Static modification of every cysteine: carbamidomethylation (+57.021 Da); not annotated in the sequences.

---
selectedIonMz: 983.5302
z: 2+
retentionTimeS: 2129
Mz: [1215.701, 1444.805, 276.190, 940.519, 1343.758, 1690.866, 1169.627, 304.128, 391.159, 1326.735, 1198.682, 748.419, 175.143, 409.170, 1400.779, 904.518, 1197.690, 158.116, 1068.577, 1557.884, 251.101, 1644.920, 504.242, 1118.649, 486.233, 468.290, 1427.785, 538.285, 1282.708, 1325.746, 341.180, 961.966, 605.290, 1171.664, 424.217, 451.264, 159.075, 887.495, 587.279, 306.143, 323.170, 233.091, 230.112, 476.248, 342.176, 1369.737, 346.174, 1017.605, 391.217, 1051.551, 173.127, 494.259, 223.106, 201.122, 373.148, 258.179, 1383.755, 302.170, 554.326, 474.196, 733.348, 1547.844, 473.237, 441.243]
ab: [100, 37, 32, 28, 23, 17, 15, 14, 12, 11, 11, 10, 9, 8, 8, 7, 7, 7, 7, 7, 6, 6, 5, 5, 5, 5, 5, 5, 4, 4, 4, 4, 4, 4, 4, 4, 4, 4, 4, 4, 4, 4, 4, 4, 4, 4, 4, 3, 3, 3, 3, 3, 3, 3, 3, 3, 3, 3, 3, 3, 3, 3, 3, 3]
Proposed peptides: unknown

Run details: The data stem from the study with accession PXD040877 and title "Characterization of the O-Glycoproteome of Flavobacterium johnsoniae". Species of origin: Flavobacterium johnsoniae UW101. Recorded for this sample: strain: UW101; material: soluble fraction; extract: SDS-PAGE gel bands, trypsin digest. The digest was prepared with trypsin. Run on Orbitrap Fusion Lumos.